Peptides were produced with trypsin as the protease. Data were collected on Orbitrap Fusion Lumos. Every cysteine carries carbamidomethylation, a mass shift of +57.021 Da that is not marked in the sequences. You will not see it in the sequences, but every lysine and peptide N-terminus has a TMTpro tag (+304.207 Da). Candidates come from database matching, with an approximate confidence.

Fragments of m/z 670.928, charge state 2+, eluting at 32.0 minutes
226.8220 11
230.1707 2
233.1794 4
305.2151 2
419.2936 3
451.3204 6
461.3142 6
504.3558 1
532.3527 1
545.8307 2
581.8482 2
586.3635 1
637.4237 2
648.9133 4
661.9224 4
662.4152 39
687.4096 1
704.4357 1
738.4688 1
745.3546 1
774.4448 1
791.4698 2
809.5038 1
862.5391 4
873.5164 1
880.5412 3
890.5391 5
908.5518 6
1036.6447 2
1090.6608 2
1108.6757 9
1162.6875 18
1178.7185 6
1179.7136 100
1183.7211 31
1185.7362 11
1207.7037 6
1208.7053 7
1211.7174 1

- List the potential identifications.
  RAATSVK, 0.99

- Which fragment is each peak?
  {"451.3204": "y1", "637.4237": "y3", "738.4688": "y4", "809.5038": "y5", "880.5412": "y6", "461.3142": "b1", "532.3527": "b2", "704.4357": "b4", "791.4698": "b5", "890.5391": "b6", "862.5391": "y6-H2O", "586.3635": "b3-NH3", "687.4096": "b4-NH3", "774.4448": "b5-NH3", "873.5164": "b6-NH3", "504.3558": "a2", "661.9224": "prec-H2O^2+", "662.4152": "prec-NH3^2+", "305.2151": "whole tag"}

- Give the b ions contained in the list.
  b1, b2, b4, b5 and b6.